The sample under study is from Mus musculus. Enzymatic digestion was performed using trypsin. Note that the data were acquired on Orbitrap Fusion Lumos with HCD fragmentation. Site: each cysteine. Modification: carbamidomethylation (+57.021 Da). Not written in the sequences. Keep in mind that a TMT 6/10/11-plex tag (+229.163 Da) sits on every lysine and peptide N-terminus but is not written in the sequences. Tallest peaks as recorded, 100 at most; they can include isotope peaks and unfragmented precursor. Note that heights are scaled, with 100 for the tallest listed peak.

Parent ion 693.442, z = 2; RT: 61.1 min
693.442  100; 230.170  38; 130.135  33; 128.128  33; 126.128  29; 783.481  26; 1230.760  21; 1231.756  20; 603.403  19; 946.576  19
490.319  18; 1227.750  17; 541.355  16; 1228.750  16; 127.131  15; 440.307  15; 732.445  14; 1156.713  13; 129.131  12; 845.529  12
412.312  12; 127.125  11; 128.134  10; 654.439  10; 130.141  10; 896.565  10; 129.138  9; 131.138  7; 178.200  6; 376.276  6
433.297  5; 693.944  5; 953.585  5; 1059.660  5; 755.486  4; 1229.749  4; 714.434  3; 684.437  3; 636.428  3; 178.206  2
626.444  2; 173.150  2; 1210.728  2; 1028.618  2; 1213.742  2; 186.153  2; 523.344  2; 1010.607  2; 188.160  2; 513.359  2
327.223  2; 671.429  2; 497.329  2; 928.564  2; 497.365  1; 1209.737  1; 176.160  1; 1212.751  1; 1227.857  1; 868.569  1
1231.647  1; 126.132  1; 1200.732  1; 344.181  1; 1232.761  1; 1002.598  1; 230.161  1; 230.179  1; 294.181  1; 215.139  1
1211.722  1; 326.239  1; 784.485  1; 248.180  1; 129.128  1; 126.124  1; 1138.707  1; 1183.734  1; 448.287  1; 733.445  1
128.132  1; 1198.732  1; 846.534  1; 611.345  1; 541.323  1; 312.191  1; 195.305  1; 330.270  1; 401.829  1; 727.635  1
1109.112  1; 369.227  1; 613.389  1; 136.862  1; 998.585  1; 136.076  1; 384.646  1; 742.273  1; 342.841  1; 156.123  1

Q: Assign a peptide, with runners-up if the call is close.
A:
* PITLELGGK: near certain

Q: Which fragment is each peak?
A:
- tag reporter, 126.12
- tag reporter, 126.13
- tag reporter, 126.13
- tag reporter, 127.13
- tag reporter, 127.13
- tag reporter, 128.13
- tag reporter, 128.13
- tag reporter, 128.13
- tag reporter, 129.13
- tag reporter, 129.13
- tag reporter, 129.14
- tag reporter, 130.14
- tag reporter, 130.14
- tag reporter, 131.14
- internal-IT, 215.14
- intact tag, 230.17
- b1+, 327.22
- internal-TLE, 344.18
- y1+, 376.28
- a2+, 412.31
- y2+, 433.30
- b2+, 440.31
- y3+, 490.32
- a3+, 513.36
- b3-H2O+, 523.34
- b3+, 541.36
- y4+, 603.40
- a4+, 626.44
- b4-H2O+, 636.43
- b4+, 654.44
- parent-H2O++, 684.44
- parent++, 693.44
- parent++ M+1, 693.94
- y5-H2O+, 714.43
- y5+, 732.45
- y5+ M+1, 733.45
- a5+, 755.49
- b5+, 783.48
- b5+ M+1, 784.49
- y6+, 845.53
- y6+ M+1, 846.53
- a6+, 868.57
- b6+, 896.57
- y7-H2O+, 928.56
- y7+, 946.58
- b7+, 953.59
- b8+, 1010.61
- y8+, 1059.66

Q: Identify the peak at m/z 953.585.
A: The signal at m/z 953.585 is annotated b7+: the first 7 residues (PITLELG), charge 1+.

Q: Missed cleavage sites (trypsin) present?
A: None were missed.

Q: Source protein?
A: Aldehyde dehydrogenase family 3 member B2 (Aldh3b2, E9Q3E1), residues 219 to 227; the same sequence is also encoded elsewhere (other genes: 3).